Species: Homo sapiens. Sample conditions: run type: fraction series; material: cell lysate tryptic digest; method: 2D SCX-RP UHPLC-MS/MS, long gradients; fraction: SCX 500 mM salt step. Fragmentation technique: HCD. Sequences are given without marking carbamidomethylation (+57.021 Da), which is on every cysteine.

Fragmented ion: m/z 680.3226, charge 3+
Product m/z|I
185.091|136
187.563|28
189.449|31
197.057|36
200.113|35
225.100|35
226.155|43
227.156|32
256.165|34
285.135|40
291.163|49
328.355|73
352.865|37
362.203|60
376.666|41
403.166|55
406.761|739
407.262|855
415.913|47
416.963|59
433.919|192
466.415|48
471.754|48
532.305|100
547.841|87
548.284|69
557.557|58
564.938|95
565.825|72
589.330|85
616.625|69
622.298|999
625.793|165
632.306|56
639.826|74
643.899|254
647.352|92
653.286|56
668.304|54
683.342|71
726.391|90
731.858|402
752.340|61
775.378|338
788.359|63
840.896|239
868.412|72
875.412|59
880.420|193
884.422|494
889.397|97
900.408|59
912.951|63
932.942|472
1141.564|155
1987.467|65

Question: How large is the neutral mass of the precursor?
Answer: In daltons, 2037.946, from (m/z − 1.00728) × 3.

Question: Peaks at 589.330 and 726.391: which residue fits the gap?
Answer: The step is 137.061; histidine (H) has residue mass 137.059 and matches it.

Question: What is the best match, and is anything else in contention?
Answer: SSPSMSPSHGMNIHNLASGK (confidence 0.99)

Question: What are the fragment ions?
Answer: 291.163 (y3), 362.203 (y4), 403.166 (int(SPSM)), 589.330 (y6), 622.298 (y18+++), 639.826 (y12++), 683.342 (y13++), 726.391 (y7), 731.858 (y14++), 775.378 (y15++), 840.896 (y16++), 875.412 (y17-H2O++), 884.422 (y17++), 932.942 (y18++), 1141.564 (y11)